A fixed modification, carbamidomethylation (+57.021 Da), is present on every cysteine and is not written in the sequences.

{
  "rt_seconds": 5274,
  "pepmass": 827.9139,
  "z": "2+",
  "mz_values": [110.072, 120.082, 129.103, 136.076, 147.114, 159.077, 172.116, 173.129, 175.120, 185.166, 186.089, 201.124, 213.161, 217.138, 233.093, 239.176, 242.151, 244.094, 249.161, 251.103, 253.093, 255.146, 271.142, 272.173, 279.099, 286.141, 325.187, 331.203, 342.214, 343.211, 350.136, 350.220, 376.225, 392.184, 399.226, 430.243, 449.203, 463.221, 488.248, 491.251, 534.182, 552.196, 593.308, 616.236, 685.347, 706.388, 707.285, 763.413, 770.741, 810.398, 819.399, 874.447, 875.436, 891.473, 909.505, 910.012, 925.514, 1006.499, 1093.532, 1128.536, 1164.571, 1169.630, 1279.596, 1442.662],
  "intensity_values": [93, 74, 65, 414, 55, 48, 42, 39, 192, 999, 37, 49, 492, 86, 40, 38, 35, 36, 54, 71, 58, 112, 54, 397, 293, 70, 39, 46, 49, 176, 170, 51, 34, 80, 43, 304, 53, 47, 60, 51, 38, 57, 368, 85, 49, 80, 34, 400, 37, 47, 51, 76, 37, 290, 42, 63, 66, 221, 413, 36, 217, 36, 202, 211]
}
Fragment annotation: 175.120 (y1); 272.173 (y2); 343.211 (y3); 430.243 (y4); 593.308 (y5); 706.388 (y6); 763.413 (y7); 891.473 (y8); 1006.499 (y9); 1093.532 (y10); 1164.571 (y11); 1279.596 (y12); 1442.662 (y13); 213.161 (b2); 376.225 (b3); 491.251 (b4); 255.146 (y2-NH3); 874.447 (y8-NH3); 185.166 (a2); 819.399 (parent-NH3^2); 159.077 (internal AS); 186.089 (internal QG); 233.093 (internal YS-H2O); 244.094 (internal DQ); 251.103 (internal YS); 279.099 (internal YD); 350.136 (internal YDA); 392.184 (internal IYD); 463.221 (internal IYDA); 136.076 (imm. Y)
Ranked matches:
#1 VIYDASDQGLYSAPR [99%]
Monoisotopic mass: 1653.7999 Da
Share of listed intensity explained: 79%
Bonds covered: 13 of 14
Organism: Homo sapiens
Measured neutral mass: 1653.813 Da
Order not fixed by the main ion series: V1-I2

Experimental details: Source organism: Homo sapiens. Sample conditions: method: Q Exactive, LC-MS/MS. The fragmentation method was HCD.